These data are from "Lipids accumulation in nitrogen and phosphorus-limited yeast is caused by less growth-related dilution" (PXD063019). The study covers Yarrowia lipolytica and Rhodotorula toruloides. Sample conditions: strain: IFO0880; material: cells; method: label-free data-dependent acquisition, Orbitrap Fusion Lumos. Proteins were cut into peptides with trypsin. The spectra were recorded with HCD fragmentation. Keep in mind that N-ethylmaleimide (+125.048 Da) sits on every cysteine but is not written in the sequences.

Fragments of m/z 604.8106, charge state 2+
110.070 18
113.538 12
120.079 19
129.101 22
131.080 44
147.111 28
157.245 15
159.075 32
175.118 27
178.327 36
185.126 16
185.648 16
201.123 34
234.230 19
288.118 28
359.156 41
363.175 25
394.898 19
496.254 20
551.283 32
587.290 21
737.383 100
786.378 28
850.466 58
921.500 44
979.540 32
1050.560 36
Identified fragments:
147.111 y1
551.283 y5
737.383 y7
850.466 y8
921.500 y9
1050.560 y10
159.075 b2
288.118 b3
359.156 b4
129.101 y1-H2O
131.080 a2
201.123 int. IS
120.079 imm(F)
Assignment: SAEAISVFAADK, very high, 99%
Molecular formula: C53H85N13O19
Matched intensity: 63%
Protein: Peptide transporter MTD1 (FGENESH: predicted gene_10.32, A0A0K3CI67)
Measured neutral mass: 1207.607 Da
Peptide ends: one end was not made by the enzyme
Order not shown by the fragments: S1-A2, S6-V7, F8-D11